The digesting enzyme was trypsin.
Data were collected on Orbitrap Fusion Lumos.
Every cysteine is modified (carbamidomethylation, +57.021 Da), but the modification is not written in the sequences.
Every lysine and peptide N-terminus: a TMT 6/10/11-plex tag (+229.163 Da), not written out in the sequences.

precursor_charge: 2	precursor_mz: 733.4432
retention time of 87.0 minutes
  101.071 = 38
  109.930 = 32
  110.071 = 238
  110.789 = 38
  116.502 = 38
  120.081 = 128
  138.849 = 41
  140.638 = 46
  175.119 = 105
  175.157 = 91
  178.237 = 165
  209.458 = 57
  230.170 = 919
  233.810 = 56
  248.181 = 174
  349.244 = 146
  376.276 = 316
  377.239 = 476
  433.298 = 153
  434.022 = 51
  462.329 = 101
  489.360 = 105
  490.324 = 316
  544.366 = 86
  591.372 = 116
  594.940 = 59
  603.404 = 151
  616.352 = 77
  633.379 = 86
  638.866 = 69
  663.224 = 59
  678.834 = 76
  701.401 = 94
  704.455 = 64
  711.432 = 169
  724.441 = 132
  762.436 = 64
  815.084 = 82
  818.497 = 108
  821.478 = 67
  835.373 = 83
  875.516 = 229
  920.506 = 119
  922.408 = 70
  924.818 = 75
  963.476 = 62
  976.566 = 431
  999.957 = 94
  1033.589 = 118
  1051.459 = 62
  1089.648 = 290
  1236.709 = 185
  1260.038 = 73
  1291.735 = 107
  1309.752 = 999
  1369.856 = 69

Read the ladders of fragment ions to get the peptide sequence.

Precursor: m/z 733.4432; charge: 2+; neutral mass: 1464.872 Da.

Series: y; read from: C-terminus; start: water plus a proton (19.018):
y1 376.276: +357.258 = K(+229.16)
y2 433.298: +57.022 = G
y4 603.404: +170.106 = a mass that would fit A + V, or G + L/I
y5 704.455: +101.051 = T
y ion 818.497: +114.042 = tentatively N, or G + G
y ion 875.516: +57.019 = G
y ion 976.566: +101.050 = T
y ion 1089.648: +113.082 = L/I
Subtracting the last y ion from MH+: 376.23 = F with the terminal +229.16

The b series goes from the N-terminus, and its starting value is a proton (1.007):
b1 377.239: +376.232 = F with the terminal +229.16
b2 490.324: +113.085 = L/I
b3 591.372: +101.048 = T
b ion 762.436: +171.064 = a mass that would fit G + N
b ion 920.506: +158.070 = a mass that would fit A + S, or G + T
b ion 1033.589: +113.083 = L/I
Gap between the last b ion and the whole peptide (MH+, less water): 414.28 = a mass that would fit G + K(+229.16)

Between the cleavages of b 920.506 and y 603.404, by the precursor mass: 57.02 = G

Result: FLTG{114.042}TGLGK, incomplete where a mass is shown. Any L could be I.

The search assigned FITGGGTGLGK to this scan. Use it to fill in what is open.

114.042 = GG (calculated 114.043)
The peptide's calculated mass is 1464.871 Da.

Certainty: almost certain, 99%
Fragment annotation: 120.081 immonium F, 230.170 intact tag, 349.244 a1, 376.276 y1, 377.239 b1, 433.298 y2, 462.329 a2, 490.324 b2, 591.372 b3, 603.404 y4, 704.455 y5, 724.441 p-H2O²⁺, 762.436 b6, 818.497 y7, 875.516 y8, 920.506 b8, 976.566 y9, 1033.589 b9, 1089.648 y10